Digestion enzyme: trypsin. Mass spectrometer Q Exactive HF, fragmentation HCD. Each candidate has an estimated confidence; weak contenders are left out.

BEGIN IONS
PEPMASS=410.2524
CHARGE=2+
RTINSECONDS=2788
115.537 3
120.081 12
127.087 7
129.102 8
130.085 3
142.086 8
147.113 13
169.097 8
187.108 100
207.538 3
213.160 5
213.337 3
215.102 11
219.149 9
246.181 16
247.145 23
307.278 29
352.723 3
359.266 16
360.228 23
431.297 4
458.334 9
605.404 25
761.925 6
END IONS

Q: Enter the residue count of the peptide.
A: The peptide is 7 residues long.

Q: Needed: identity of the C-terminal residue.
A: K, that is, lysine.

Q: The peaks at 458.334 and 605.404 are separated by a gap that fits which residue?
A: The interval measures 147.070 and matches phenylalanine (F), residue mass 147.068.

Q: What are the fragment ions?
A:
147.11  y1 +K
246.18  y2 +V
359.27  y3 +L
458.33  y4 +V
605.40  y5 +F
215.10  b2 +DV
129.10  y1-H2O
130.09  y1-NH3
187.11  a2
213.16  VL internal
219.15  VF-CO internal
247.15  VF internal
360.23  FVL internal
120.08  immonium F

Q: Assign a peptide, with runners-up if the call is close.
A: DVFVLVK
Assignment confidence: very high, 99%

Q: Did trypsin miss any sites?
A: Count: 0.

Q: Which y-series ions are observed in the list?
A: y1, y2, y3, y4 and y5.